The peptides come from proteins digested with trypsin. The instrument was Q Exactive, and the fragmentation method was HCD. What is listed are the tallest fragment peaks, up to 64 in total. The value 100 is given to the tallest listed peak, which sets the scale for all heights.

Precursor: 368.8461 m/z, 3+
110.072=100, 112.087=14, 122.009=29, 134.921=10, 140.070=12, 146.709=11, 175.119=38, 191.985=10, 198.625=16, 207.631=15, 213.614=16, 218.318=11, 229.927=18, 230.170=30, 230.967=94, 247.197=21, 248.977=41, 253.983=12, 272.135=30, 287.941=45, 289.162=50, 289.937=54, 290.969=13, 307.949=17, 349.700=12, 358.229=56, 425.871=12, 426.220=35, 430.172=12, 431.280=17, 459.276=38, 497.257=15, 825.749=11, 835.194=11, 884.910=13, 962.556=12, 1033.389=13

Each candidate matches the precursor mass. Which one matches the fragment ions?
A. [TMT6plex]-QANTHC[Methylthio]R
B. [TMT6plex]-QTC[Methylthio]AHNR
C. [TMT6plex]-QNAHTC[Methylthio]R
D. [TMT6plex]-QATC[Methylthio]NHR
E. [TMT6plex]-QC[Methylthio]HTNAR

B, which is [TMT6plex]-QTC[Methylthio]AHNR.

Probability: 99%
What each peak is:
- imm(H), 110.072
- imm(R-NH3), 112.087
- y1, 175.119
- y3++, 213.614
- intact tag, 230.170
- y2-NH3, 272.135
- y2, 289.162
- b1, 358.229
- y3, 426.220
- a2, 431.280
- b2, 459.276
- y4, 497.257